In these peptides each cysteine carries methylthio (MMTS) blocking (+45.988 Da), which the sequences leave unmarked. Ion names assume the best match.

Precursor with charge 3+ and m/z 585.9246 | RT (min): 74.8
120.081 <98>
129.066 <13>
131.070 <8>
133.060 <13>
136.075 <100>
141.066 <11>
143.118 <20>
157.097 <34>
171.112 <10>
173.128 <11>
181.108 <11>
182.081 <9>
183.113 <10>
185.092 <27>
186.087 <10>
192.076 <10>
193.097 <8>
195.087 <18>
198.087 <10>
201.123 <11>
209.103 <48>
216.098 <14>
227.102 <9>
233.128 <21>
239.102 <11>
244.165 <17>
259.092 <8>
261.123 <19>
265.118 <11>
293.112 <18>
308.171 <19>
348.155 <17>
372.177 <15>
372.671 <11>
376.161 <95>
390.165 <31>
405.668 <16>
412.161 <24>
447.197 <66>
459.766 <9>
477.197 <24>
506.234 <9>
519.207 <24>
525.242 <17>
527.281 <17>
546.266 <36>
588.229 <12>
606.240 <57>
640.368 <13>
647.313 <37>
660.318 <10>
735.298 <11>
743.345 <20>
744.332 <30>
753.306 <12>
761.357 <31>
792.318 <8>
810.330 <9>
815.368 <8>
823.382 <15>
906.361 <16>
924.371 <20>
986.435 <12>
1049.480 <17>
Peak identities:
182.081: y1
239.102: y2
376.161: y3
447.197: y4
546.266: y5
647.313: y6
761.357: y7
185.092: b2
348.155: b3
477.197: b4
606.240: b5
753.306: b6
810.330: b7
924.371: b9
743.345: y7-H2O
744.332: y7-NH3
372.177: y7-H2O^2
372.671: y7-NH3^2
815.368: y8-NH3
986.435: y11-NH3
588.229: b5-H2O
735.298: b6-H2O
792.318: b7-H2O
906.361: b9-H2O
157.097: a2
129.066: int GA
143.118: int VA-CO
171.112: int VA
173.128: int TV-CO
181.108: int AH-CO
183.113: int TV-H2O
186.087: int AN
195.087: int HG
198.087: int NT-H2O
201.123: int TV
209.103: int AH
216.098: int NT
233.128: int PY-CO
259.092: int EE
261.123: int PY
265.118: int YE-CO
293.112: int YE
308.171: int VAH
390.165: int PYE
519.207: int PYEE
120.081: imm. F
136.075: imm. Y
Potential peptides:
#1 SPYEEFGGGANTVAHGY | very high
PTMs: none | Formula: C78H106N20O27 | Mass error: -0.9 ppm | Matched intensity: 84% | Bonds covered: 14 of 16 | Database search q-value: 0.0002 | Protein: Uncharacterized protein (AXG93_3102s1480, A0A176W9S1) | Location: 155-171 | Protein's organism: Marchantia polymorpha | Measured neutral mass: 1754.752 Da | Stretches of unproven order: S1-P2

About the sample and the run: This sample is of Marchantia polymorpha origin. Proteins were digested with trypsin. The mass spectrometer used was Orbitrap Exploris 480, with HCD as the fragmentation method.